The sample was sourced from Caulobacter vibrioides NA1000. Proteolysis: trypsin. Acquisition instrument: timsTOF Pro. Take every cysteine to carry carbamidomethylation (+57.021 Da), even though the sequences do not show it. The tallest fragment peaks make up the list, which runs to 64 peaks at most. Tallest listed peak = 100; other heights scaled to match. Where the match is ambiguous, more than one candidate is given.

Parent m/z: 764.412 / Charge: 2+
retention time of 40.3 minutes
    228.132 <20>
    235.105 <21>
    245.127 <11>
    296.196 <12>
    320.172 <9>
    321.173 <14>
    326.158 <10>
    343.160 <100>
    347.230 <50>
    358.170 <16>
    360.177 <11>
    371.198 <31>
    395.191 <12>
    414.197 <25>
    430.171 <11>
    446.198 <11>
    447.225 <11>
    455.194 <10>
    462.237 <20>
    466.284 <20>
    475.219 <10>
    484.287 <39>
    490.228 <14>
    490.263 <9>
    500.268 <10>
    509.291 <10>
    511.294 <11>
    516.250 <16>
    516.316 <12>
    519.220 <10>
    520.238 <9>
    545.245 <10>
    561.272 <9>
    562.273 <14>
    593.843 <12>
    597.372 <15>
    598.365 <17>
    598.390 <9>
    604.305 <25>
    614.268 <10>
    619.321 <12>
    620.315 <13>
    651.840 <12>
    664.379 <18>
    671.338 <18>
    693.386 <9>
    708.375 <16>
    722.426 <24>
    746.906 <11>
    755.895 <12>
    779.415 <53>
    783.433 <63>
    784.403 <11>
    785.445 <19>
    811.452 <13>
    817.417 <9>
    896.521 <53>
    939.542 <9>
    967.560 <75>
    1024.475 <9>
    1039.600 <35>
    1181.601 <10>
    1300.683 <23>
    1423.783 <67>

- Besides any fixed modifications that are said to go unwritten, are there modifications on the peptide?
  No, none to report.

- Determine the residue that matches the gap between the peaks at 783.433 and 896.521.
  gap=113.088; residue=leucine or isoleucine (L/I); residue mass=113.084

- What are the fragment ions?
  b_2 at 228.13 | b_3 at 343.16 | y_3 at 347.23 | internal LDFA at 447.23 | a_4 at 462.24 | y_4-H2O at 466.28 | y_4 at 484.29 | b_4 at 490.23 | y_10-NH3^2 at 511.29 | b_5 at 561.27 | y_5 at 597.37 | p-NH3^2 at 755.90 | y_7 at 783.43 | y_8 at 896.52 | y_9 at 967.56 | b_11 at 1181.60 | y_12 at 1300.68

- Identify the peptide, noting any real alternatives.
  NLDFAAIADIHSIK (confident)

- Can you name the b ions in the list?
  b2, b3, b4, b5 and b11.